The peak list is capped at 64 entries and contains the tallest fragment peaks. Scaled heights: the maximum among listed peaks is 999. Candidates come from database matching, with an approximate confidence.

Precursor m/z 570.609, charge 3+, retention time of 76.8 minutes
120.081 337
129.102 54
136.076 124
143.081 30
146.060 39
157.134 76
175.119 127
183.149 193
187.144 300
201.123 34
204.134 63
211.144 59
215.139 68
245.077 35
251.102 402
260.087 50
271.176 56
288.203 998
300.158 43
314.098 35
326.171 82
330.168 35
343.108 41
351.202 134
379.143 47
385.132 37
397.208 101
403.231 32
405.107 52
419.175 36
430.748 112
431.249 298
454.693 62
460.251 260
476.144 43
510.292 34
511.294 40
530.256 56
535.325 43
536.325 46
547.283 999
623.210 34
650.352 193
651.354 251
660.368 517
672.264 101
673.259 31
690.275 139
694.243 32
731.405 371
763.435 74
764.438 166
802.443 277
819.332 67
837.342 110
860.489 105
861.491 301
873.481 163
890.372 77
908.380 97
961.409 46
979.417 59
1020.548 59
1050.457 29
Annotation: imm(F) 120.081, internal-AA 143.081, y1 175.119, a2 187.144, internal-IS 201.123, b2 215.139, internal-DE 245.077, internal-SGD 260.087, y2-NH3 271.176, y2 288.203, b3 330.168, internal-C[Carbamidomethyl]AF 379.143, y3 403.231, internal-DEC[Carbamidomethyl] 405.107, y4 460.251, internal-DEC[Carbamidomethyl]A 476.144, y5-NH3 530.256, y5 547.283, y6 660.368, b6-H2O 672.264, b6 690.275, y7 731.405, y8 802.443, b7-H2O 819.332, b7 837.342, y9 873.481, b8-H2O 890.372, b8 908.380, b9-H2O 961.409, b9 979.417, y10 1020.548, b10 1050.457
Top hit: TLDEC[Carbamidomethyl]AFAAAISGDLR, 99%
Calculated monoisotopic mass: 1708.8090 Da; Intensity explained: 63%; Cleavages seen: 12 of 15; From protein: Putative lipoprotein (PBR_0668, D8DZR1); Position in protein: 202-217; Taxon: Segatella baroniae; Order not shown by the fragments: T1-L2, E4-A6
Looks chimeric with: DYPIDAIFGK (2+, m/z 569.79): y2 204.134, y3 351.202, y5 535.325, y6 650.352, y7 763.435, y8 860.489

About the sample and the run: Origin (species): Segatella baroniae B14. Conditions of this sample: strain: B14; material: cells; medium: M2-B. The sample was digested using trypsin. The instrument was Q Exactive HF, and the fragmentation method was HCD.